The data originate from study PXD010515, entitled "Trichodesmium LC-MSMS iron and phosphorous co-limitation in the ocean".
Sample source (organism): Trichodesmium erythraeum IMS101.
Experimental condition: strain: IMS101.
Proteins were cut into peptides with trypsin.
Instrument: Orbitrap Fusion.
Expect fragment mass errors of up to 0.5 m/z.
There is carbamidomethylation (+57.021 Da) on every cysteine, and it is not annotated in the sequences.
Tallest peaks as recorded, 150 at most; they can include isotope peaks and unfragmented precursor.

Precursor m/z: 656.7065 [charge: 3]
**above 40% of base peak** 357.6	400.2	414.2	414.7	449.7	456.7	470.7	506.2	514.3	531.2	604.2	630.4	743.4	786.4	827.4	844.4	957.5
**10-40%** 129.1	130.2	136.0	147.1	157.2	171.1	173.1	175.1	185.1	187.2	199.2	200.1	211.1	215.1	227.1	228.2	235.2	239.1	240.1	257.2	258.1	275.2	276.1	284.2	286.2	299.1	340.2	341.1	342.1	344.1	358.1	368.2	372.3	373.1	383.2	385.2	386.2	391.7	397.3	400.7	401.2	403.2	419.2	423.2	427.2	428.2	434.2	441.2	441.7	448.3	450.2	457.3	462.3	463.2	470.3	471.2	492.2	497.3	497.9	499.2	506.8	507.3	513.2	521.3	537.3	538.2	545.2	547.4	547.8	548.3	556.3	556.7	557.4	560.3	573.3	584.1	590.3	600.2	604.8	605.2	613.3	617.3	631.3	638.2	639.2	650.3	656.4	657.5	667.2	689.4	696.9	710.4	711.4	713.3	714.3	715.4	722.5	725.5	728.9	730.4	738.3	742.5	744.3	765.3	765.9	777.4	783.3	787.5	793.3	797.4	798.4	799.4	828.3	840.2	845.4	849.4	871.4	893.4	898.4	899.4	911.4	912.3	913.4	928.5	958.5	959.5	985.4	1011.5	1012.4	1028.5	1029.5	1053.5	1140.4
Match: LPEVHHNLALTLVQQQK, probability 99%
Chemical formula: C88H146N26O25
Theoretical neutral mass: 1967.0952 Da
Error: +1.2 ppm
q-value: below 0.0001
Source protein: Glycosyl transferase, family 2 (Tery_1492, Q115P5)
Observed mass: 1967.098 Da
Ions assigned:
| m/z | ion |
|---|---|
| 147.1 | y1 |
| 211.1 | b2 |
| 275.2 | y2 |
| 340.2 | b3 |
| 357.6 | b6^2 |
| 385.2 | y3-18 |
| 403.2 | y3 |
| 414.2 | b7^2 |
| 470.7 | b8^2 |
| 506.2 | b9^2 |
| 513.2 | y4-18 |
| 531.2 | y4 |
| 630.4 | y5 |
| 631.3 | y5 iso1 |
| 696.9 | y12^2 |
| 713.3 | b6 |
| 743.4 | y6 |
| 744.3 | y6 iso1 |
| 765.9 | y13^2 |
| 827.4 | b7 |
| 828.3 | b7 iso1 |
| 844.4 | y7 |
| 845.4 | y7 iso1 |
| 911.4 | b16^2 |
| 957.5 | y8 |
| 958.5 | y8 iso1 |
| 1011.5 | b9 |
| 1012.4 | b9 iso1 |
| 1028.5 | y9 |
| 1029.5 | y9 iso1 |